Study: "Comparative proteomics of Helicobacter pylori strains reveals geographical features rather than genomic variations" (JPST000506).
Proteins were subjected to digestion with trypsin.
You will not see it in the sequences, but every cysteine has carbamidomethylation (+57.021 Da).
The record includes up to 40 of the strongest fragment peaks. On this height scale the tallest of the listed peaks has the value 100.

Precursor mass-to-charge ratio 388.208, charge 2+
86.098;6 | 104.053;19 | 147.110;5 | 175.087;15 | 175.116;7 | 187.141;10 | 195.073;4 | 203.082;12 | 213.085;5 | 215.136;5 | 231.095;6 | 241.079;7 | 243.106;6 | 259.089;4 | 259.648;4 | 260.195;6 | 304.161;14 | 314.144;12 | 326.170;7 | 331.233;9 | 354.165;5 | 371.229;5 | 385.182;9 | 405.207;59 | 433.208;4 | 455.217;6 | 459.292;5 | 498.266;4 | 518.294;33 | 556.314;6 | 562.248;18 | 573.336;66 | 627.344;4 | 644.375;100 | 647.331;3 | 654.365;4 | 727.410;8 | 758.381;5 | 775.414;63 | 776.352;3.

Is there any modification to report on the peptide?
No, none.

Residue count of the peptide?
The peptide is 7 residues long.

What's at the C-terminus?
K (lysine).

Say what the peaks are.
260.195: y2
331.233: y3
459.292: y4
573.336: y5
644.375: y6
203.082: b2
556.314: y5-NH3
627.344: y6-NH3
175.087: a2
775.414: precursor
314.144: internal-ANQ
385.182: internal-ANQA
86.098: imm L/I
104.053: imm M

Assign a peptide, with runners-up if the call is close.
MANQALK
Assignment confidence: 99%

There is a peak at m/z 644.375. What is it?
It is y6 at m/z 644.375: the last 6 residues (ANQALK), charge 1+.

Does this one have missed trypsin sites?
Missed sites: 0.

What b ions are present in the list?
b2.

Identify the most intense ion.
The peak at m/z 644.375 is assigned to y6, which represents the last 6 residues (ANQALK), charge 1+.